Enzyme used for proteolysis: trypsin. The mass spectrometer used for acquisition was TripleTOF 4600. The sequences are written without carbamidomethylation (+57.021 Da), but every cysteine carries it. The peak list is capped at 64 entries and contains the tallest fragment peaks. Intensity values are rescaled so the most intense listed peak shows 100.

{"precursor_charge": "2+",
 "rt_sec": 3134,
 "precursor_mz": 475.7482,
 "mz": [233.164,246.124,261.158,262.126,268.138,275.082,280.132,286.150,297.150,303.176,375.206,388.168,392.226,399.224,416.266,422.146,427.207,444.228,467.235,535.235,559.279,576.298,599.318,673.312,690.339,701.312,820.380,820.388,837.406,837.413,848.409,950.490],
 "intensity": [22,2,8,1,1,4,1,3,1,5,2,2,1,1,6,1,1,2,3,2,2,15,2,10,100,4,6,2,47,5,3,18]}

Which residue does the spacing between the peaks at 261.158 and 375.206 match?
With a residue mass of 114.043, asparagine (N) matches the gap of 114.048.

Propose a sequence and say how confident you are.
IFNCIQR
Certainty: near certain

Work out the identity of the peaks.
m/z 233.164: a_2
m/z 261.158: b_2
m/z 275.082: internal-NC
m/z 280.132: y_4-17^2+
m/z 286.150: y_2-17
m/z 303.176: y_2
m/z 375.206: b_3
m/z 388.168: internal-NCI
m/z 416.266: y_3
m/z 467.235: precursor-17^2+
m/z 535.235: b_4
m/z 576.298: y_4
m/z 673.312: y_5-17
m/z 690.339: y_5
m/z 820.380: y_6-17
m/z 837.406: y_6
m/z 950.490: precursor

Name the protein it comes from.
Glutathione S-transferase 3, mitochondrial (mgst3.S, Q6DJQ1), residues 53 to 59; number of other genes with the same peptide: 1.

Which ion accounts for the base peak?
The peak at m/z 690.339 is the ion y_5, which here means the last 5 residues (NCIQR), charge 1+.